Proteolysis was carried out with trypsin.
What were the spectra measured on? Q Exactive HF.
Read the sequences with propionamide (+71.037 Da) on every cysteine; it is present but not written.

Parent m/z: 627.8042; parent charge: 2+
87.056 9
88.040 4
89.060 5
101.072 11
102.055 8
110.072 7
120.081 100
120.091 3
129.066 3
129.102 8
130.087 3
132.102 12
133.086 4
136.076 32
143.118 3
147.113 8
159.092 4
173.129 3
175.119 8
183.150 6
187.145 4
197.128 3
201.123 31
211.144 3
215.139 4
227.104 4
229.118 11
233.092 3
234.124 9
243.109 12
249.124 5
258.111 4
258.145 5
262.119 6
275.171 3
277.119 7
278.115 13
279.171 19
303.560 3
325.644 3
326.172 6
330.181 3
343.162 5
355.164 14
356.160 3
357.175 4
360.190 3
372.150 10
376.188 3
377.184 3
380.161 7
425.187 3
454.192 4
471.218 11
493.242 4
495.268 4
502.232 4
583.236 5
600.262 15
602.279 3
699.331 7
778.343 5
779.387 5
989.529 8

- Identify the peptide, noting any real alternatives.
  1) DINQEVYNFL (prob. 99%)

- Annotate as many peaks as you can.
  87.056 -> imm(N); 88.040 -> a1; 101.072 -> imm(Q); 102.055 -> imm(E); 120.081 -> imm(F); 132.102 -> y1; 136.076 -> imm(Y); 201.123 -> a2; 229.118 -> b2; 234.124 -> int(NF-CO); 243.109 -> int(NQ); 258.111 -> int(QE); 262.119 -> int(NF); 278.115 -> int(YN); 279.171 -> y2; 343.162 -> b3; 357.175 -> int(QEV); 372.150 -> int(NQE); 376.188 -> y3-NH3; 377.184 -> int(VYN); 454.192 -> b4-NH3; 471.218 -> b4; 583.236 -> b5-NH3; 600.262 -> b5; 699.331 -> b6

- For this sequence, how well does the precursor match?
  m/z (calc) = 627.8037; error = +0.8 ppm.

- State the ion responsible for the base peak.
  Peak at m/z 120.081, assigned imm(F): the immonium ion of phenylalanine.

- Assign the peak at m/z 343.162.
  m/z 343.162 corresponds to b3, i.e. the first 3 residues (DIN), charge 1+.

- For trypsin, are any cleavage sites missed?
  It has none.